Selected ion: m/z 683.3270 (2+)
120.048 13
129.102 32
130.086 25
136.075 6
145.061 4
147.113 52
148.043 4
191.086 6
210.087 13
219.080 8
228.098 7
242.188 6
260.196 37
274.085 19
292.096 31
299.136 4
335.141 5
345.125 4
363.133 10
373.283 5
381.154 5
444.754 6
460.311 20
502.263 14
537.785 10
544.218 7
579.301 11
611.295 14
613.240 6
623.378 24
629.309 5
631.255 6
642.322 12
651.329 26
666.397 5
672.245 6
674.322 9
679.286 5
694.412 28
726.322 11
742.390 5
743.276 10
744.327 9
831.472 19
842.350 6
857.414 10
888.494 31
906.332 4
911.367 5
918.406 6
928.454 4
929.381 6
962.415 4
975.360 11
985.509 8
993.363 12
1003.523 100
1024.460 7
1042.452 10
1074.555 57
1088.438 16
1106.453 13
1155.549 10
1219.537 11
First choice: GSM[Oxidation]AN[Deamidated]GHAYSILK
P(correct): 99%
Modified residues: oxidation on M3 and deamidation on N5 | Elemental formula: C58H92N16O20S | Precursor error: -0.0 ppm | Protein: Calpain catalytic domain-containing protein (SMACR_04079, A0A8S8ZMG9) | Residues: 385-397 | Organism: Sordaria macrospora
Annotation: [(147.113, "y(1) +K"), (260.196, "y(2) +L"), (373.283, "y(3) +I"), (460.311, "y(4) +S"), (623.378, "y(5) +Y"), (694.412, "y(6) +A"), (831.472, "y(7) +H"), (888.494, "y(8) +G"), (444.754, "y(8)++"), (1003.523, "y(9) +N[Deamidated]"), (502.263, "y(9)++"), (1074.555, "y(10) +A"), (537.785, "y(10)++"), (611.295, "y(11)++ +M[Oxidation]"), (145.061, "b(2) +GS"), (292.096, "b(3) +M[Oxidation]"), (363.133, "b(4) +A"), (672.245, "b(7) +N[Deamidated]GH"), (743.276, "b(8) +A"), (906.332, "b(9) +Y"), (993.363, "b(10) +S"), (1106.453, "b(11) +I"), (1219.537, "b(12) +L"), (129.102, "y(1)-H2O"), (130.086, "y(1)-NH3"), (242.188, "y(2)-H2O"), (985.509, "y(9)-H2O"), (579.301, "y(11)-CH4SO++"), (228.098, "b(3)-CH4SO"), (274.085, "b(3)-H2O"), (299.136, "b(4)-CH4SO"), (345.125, "b(4)-H2O"), (975.360, "b(10)-H2O"), (1042.452, "b(11)-CH4SO"), (1088.438, "b(11)-H2O"), (651.329, "p-CH4SO++"), (674.322, "p-H2O++"), (191.086, "int. M[Oxidation]A-CO"), (219.080, "int. M[Oxidation]A"), (136.075, "imm Y")]

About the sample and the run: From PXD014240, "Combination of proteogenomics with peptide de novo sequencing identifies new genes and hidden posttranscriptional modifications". The sample material stems from Sordaria macrospora. Enzyme: trypsin.